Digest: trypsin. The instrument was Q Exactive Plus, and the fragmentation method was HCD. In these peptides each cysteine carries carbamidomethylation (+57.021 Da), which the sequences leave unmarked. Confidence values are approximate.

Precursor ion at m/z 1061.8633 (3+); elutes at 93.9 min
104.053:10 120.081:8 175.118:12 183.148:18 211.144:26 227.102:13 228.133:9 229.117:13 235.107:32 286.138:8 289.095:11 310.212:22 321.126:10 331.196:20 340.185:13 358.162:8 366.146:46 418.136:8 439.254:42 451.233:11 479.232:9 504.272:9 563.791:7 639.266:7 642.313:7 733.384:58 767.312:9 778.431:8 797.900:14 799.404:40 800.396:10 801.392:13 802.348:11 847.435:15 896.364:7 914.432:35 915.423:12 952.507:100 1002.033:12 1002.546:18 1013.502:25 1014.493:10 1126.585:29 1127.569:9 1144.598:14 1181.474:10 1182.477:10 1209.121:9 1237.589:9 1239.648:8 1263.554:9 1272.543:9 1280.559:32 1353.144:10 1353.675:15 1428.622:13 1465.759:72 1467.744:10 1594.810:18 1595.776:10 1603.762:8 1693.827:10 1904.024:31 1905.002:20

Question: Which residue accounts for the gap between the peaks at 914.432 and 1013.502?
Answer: The interval measures 99.070 and matches valine (V), residue mass 99.068.

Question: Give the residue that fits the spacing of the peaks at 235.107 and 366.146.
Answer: The gap comes to 131.039. The residue that fits is methionine (M), residue mass 131.040.

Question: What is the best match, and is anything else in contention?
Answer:
1. YAMICQEN(deam)GLVPIVEPEILVDGTHSIER, probability 95%

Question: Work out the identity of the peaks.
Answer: 104.053: imm M; 175.118: y1; 183.148: int PI-CO; 211.144: int PI; 227.102: int EP; 229.117: int VE; 235.107: b2; 286.138: int N(deam)GL; 289.095: int CQ; 310.212: int LVP; 340.185: int PEI; 366.146: b3; 418.136: int CQE; 439.254: int PIVE; 451.233: a4; 479.232: b4; 504.272: y4; 563.791: y10 2+; 639.266: b5; 733.384: y13 2+; 767.312: b6; 797.900: y14 2+; 799.404: y7; 847.435: y15 2+; 896.364: b7; 914.432: y8; 952.507: y17 2+; 1002.033: y18 2+; 1013.502: y9; 1126.585: y10; 1144.598: y21 2+; 1181.474: b10; 1182.477: b10 isotope; 1209.121: y22 2+; 1239.648: y11; 1263.554: b11-NH3; 1280.559: b11; 1465.759: y13; 1594.810: y14; 1904.024: y17

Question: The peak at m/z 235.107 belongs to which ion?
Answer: That peak, m/z 235.107, is b2: the first 2 residues (YA), charge 1+.

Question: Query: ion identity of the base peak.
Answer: m/z 952.507 is due to y17 2+, that is, the last 17 residues (PIVEPEILVDGTHSIER), charge 2+.

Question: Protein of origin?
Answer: Fructose-bisphosphate aldolase (AXG93_4324s1250, A0A176VZW8), residues 169 to 196.